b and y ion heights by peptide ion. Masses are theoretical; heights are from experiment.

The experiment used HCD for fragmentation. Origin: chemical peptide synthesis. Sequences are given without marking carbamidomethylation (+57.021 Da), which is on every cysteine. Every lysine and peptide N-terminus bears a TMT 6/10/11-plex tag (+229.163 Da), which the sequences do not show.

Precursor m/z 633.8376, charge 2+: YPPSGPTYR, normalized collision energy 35
175.119 Th, 15 [y1]
389.198 Th, 6 [y7++]
393.234 Th, 71 [b1]
437.725 Th, 22 [y8++]
490.286 Th, 5 [b2]
593.304 Th, 6 [y5]
674.371 Th, 7 [b4]
680.336 Th, 5 [y6]
731.393 Th, 12 [b5]
777.389 Th, 14 [y7]
874.442 Th, 100 [y8]
929.493 Th, 6 [b7]
1092.556 Th, 5 [b8]

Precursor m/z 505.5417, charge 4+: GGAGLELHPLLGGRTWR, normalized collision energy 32
175.119 Th, 2 [y1]
352.542 Th, 2 [y9+++]
398.228 Th, 8 [y10+++]
415.250 Th, 1 [b3]
423.241 Th, 2 [y7++]
435.923 Th, 2 [y11+++]
472.272 Th, 10 [b4]
479.783 Th, 3 [y8++]
482.774 Th, 7 [b8++]
528.309 Th, 100 [y9++]
585.356 Th, 7 [b5]
587.843 Th, 3 [b10++]
596.839 Th, 14 [y10++]
653.381 Th, 5 [y11++]
714.398 Th, 17 [b6]
717.902 Th, 3 [y12++]
827.482 Th, 12 [b7]

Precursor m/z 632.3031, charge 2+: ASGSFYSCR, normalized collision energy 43
175.119 Th, 92 [y1]
293.126 Th, 4 [y4++]
301.207 Th, 41 [b1]
335.150 Th, 18 [y2]
388.239 Th, 20 [b2]
422.182 Th, 17 [y3]
445.261 Th, 23 [b3]
532.293 Th, 100 [b4]
585.245 Th, 12 [y4]
679.361 Th, 84 [b5]
732.313 Th, 6 [y5]
819.345 Th, 4 [y6]
842.425 Th, 22 [b6]
876.367 Th, 9 [y7]
929.457 Th, 7 [b7]
963.399 Th, 19 [y8]

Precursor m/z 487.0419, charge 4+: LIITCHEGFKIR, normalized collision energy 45
175.119 Th, 22 [y1]
288.203 Th, 3 [y2]
343.254 Th, 100 [b1]
372.556 Th, 2 [y7+++]
425.279 Th, 16 [y5++]
456.338 Th, 89 [b2]
489.800 Th, 14 [y6++]
558.330 Th, 8 [y7++]
569.422 Th, 26 [b3]
638.345 Th, 4 [y8++]
670.470 Th, 9 [b4]
688.869 Th, 2 [y9++]
792.529 Th, 1 [y4]
830.501 Th, 3 [b5]
849.551 Th, 6 [y5]
978.593 Th, 6 [y6]
1115.652 Th, 1 [y7]

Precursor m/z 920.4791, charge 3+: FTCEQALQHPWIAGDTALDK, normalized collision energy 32
376.276 Th, 100 [y1]
478.286 Th, 5 [b2]
491.303 Th, 19 [y2]
604.387 Th, 23 [y3]
638.317 Th, 8 [b3]
672.832 Th, 47 [b9++]
708.390 Th, 30 [y11++]
721.358 Th, 13 [b10++]
767.360 Th, 13 [b4]
776.472 Th, 41 [y5]
776.920 Th, 11 [y12++]
814.398 Th, 27 [b11++]
870.940 Th, 21 [b12++]
891.498 Th, 15 [y6]
895.418 Th, 24 [b5]
906.459 Th, 17 [b13++]
948.520 Th, 56 [y7]
966.455 Th, 50 [b6]
992.483 Th, 8 [b15++]
1019.557 Th, 77 [y8]
1043.007 Th, 3 [b16++]
1079.539 Th, 47 [b7]
1132.641 Th, 36 [y9]
1207.598 Th, 80 [b8]
1318.720 Th, 16 [y10]
1344.657 Th, 28 [b9]
1415.773 Th, 54 [y11]
1552.832 Th, 4 [y12]

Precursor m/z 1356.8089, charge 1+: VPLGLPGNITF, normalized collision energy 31
267.134 Th, 2 [y2]
329.239 Th, 100 [b1]
426.291 Th, 7 [b2]
539.375 Th, 23 [b3]
596.397 Th, 82 [b4]
648.335 Th, 79 [y6]
709.481 Th, 95 [b5]
761.419 Th, 5 [y7]
806.534 Th, 2 [b6]
818.441 Th, 2 [y8]
863.555 Th, 5 [b7]
977.598 Th, 20 [b8]
1028.578 Th, 26 [y10]
1090.682 Th, 10 [b9]
1191.730 Th, 5 [b10]

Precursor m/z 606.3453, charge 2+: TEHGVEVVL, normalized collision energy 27
231.170 Th, 5 [y2]
327.674 Th, 5 [b4++]
377.208 Th, 9 [b5++]
441.730 Th, 81 [b6++]
460.260 Th, 1 [b2]
491.264 Th, 100 [b7++]
540.798 Th, 31 [b8++]
597.319 Th, 5 [b3]
654.341 Th, 1 [b4]
753.409 Th, 3 [b5]
882.452 Th, 3 [b6]
981.520 Th, 3 [b7]